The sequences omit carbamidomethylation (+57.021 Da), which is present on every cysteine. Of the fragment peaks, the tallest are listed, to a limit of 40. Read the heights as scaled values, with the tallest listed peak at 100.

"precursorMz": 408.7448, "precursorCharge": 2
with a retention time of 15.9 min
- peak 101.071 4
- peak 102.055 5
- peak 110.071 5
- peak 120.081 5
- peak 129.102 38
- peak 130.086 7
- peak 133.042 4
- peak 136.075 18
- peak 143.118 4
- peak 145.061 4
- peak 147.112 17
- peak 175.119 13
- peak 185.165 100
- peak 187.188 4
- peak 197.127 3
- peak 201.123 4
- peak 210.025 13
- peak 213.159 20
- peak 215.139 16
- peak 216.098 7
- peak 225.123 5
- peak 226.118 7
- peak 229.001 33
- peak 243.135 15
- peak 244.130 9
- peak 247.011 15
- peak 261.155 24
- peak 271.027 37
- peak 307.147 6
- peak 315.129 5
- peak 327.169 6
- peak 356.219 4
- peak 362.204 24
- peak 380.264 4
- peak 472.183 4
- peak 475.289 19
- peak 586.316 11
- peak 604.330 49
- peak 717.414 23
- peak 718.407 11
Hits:
1) VLELTNK (prob. 0.98)
Formula: C36H65N9O12
Calculated mass: 815.4753 Da
Precursor error: -0.3 ppm
Intensity explained: 66%
Bond coverage: 6 of 6
Residues whose order the peaks leave open: none
Fragment assignments: y1 147.112 | y2 261.155 | y3 362.204 | y4 475.289 | y5 604.330 | y6 717.414 | b2 213.159 | y1-18 129.102 | y1-17 130.086 | y2-17 244.130 | y5-18 586.316 | a2 185.165 | int. LT-18 197.127 | int. LT 215.139 | int. TN 216.098 | int. LE-18 225.123 | int. LE 243.135 | int. LEL 356.219 | imm(E) 102.055

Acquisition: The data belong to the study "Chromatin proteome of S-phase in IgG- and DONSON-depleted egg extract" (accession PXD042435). Biological source: Xenopus laevis. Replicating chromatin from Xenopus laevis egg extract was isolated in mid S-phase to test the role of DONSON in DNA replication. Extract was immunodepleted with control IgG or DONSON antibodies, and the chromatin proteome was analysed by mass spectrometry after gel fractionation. Digestion of the proteins employed trypsin. Mass spectrometer used: Orbitrap Fusion Lumos.